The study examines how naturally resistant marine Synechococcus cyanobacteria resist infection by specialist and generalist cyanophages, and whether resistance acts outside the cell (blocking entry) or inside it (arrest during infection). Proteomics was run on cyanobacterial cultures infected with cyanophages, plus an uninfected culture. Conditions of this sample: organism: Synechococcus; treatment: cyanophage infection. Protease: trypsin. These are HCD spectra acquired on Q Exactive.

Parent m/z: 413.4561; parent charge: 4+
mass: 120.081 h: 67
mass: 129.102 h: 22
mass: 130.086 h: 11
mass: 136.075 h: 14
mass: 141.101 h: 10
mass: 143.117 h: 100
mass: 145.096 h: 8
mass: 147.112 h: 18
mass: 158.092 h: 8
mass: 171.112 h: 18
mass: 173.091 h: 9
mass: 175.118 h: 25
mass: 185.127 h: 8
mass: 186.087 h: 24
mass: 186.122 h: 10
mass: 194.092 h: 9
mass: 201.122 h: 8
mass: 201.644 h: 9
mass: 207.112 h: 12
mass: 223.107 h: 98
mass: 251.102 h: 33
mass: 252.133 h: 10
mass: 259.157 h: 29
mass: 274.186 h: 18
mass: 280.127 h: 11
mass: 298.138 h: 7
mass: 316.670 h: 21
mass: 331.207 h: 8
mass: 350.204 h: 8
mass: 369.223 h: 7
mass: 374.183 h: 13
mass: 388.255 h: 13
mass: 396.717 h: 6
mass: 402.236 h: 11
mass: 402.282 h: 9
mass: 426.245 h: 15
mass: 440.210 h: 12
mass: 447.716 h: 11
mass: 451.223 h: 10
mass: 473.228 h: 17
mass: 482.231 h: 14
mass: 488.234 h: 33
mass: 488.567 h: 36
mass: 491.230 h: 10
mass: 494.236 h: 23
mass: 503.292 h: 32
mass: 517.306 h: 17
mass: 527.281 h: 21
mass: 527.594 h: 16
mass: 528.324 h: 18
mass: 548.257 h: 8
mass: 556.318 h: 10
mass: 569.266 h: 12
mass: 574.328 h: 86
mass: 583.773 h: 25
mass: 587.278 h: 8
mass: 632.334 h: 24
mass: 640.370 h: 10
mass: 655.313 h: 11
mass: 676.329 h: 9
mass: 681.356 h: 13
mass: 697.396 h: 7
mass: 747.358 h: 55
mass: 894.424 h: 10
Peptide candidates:
* AVEK(+57.02)ANSFDDDKVR [fair]
* (+57.02)-AVEKANSFDDDKVR [speculative]
The site of the modification is ambiguous.
Precursor neutral mass: 1649.795 Da
Assignments (first sequence):
120.081 → imm. F
143.117 → a2
158.092 → y1-NH3
171.112 → b2
175.118 → y1
186.087 → internal AN
201.644 → y3++
259.157 → y4++
274.186 → y2
316.670 → y5++
374.183 → y6++
402.282 → y3
447.716 → y7++
451.223 → y11+++
482.231 → y8-H2O++
491.230 → y8++
494.236 → y12+++
517.306 → y4
548.257 → y9++
583.773 → y10++
632.334 → y5
676.329 → y11++
747.358 → y6
894.424 → y7